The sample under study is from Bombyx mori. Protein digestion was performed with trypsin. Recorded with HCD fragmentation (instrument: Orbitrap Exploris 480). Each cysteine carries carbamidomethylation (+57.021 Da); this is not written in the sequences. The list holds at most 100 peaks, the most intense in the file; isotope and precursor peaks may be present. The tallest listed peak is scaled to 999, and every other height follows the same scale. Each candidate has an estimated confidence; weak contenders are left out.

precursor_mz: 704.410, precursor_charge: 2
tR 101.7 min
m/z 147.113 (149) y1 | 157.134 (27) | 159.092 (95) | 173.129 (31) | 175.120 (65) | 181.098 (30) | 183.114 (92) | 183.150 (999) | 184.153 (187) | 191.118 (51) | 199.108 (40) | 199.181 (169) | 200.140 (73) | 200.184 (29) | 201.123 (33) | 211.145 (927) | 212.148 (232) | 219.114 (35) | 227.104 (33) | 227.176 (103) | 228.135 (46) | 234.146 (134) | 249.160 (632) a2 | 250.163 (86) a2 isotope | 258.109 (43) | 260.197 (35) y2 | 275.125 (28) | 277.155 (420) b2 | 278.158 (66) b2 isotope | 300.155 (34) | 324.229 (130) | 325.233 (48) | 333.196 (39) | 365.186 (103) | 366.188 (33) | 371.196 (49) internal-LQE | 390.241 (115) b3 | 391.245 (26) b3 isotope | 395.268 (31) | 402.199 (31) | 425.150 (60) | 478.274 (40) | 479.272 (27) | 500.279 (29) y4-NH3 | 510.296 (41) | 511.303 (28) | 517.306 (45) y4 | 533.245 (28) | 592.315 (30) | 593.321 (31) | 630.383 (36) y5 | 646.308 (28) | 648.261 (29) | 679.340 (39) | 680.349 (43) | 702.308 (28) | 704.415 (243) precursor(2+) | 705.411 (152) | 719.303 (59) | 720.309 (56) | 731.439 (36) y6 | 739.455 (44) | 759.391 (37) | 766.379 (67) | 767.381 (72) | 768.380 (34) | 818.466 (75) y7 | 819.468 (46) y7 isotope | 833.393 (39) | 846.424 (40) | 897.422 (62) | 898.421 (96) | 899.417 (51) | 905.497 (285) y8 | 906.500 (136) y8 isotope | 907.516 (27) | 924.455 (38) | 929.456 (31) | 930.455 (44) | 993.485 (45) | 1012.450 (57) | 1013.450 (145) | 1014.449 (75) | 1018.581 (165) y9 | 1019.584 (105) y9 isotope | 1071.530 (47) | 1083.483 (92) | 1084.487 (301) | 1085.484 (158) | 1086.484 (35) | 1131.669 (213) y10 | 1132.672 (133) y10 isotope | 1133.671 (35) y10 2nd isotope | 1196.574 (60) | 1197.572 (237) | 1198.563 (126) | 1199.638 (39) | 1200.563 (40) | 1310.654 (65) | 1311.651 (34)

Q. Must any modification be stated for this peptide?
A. No, none.

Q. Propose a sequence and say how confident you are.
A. YILLSSTLQELK (prob. 0.99)

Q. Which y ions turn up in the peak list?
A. y1, y2, y4, y5, y6, y7, y8, y9 and y10.

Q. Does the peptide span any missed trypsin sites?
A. Zero.